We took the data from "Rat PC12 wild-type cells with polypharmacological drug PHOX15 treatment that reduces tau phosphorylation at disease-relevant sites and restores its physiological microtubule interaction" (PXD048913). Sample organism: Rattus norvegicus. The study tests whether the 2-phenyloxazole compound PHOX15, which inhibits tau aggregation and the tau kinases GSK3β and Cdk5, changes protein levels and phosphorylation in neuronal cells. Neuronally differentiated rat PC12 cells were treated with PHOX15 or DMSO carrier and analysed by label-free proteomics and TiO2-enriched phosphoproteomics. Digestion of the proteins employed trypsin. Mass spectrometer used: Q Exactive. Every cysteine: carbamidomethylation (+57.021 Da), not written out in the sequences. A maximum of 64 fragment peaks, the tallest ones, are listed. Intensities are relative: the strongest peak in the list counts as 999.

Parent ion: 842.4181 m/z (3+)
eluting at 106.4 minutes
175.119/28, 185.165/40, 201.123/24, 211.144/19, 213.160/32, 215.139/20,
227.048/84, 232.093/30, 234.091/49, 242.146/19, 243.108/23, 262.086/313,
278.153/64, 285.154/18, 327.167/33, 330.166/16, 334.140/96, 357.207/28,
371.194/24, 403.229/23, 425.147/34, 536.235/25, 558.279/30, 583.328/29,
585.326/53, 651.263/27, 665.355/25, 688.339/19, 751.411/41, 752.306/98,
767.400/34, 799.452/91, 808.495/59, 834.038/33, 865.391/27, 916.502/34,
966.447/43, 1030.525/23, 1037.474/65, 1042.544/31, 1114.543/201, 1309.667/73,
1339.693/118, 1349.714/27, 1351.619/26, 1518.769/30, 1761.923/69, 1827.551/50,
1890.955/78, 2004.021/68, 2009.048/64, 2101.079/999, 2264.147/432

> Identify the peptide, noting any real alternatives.
TCYPLESRPALSLATITDEEMK
Posterior probability: 0.90

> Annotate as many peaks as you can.
201.123 internal LS; 211.144 internal PL; 215.139 internal TI; 234.091 a2; 262.086 b2; 278.153 y2; 330.166 internal LES; 425.147 b3; 536.235 y4; 651.263 y5; 688.339 b12²⁺; 752.306 y6; 865.391 y7; 966.447 y8; 1037.474 y9; 1042.544 y19-NH3²⁺; 1518.769 y14; 1761.923 y16; 1890.955 y17; 2004.021 y18; 2101.079 y19; 2264.147 y20

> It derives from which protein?
Nuclear mitotic apparatus protein 1 (Numa1, F1LW91), residues 1930 to 1951.

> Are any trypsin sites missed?
Zero.

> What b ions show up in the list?
b2, b3 and b12.